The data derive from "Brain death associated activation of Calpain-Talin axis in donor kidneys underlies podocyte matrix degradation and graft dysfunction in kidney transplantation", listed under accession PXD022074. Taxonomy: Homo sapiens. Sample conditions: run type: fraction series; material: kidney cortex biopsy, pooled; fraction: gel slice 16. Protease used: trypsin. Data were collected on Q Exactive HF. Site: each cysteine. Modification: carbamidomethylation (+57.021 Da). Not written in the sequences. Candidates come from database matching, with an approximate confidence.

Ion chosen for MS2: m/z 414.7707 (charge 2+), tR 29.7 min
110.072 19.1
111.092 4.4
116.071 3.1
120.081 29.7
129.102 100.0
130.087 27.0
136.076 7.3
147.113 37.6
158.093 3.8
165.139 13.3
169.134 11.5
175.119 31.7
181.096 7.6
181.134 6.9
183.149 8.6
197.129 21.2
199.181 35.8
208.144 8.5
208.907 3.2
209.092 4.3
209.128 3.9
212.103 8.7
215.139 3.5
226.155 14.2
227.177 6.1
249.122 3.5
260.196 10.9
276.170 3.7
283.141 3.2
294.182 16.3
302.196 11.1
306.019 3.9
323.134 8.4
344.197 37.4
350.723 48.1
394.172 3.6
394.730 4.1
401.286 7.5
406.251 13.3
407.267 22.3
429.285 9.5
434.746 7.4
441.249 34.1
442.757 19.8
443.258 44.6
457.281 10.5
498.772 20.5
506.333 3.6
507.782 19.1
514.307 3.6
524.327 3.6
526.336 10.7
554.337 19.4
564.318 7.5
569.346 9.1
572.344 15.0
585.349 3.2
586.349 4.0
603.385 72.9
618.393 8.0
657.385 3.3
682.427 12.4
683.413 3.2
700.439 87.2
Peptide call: KPPVFLK
Match confidence: 99%
Mods: none; Elemental formula: C42H69N9O8; Backbone bonds with an ion: 6 of 6; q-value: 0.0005; Observed mass: 827.527 Da
Assignments:
y1 147.113
y2 260.196
y3 407.267
y4 506.333
y5 603.385
y5++ 302.196
y6 700.439
y6++ 350.723
b2 226.155
b5 569.346
b6 682.427
y1-H2O 129.102
y1-NH3 130.087
y6-NH3 683.413
b2-H2O 208.144
b2-NH3 209.128
b5-H2O++ 276.170
int(PV-CO) 169.134
int(PV) 197.129
int(PPV) 294.182
int(PVF) 344.197
int(PPVF) 441.249
int(PVFL) 457.281
int(PPVFL) 554.337
immonium F 120.081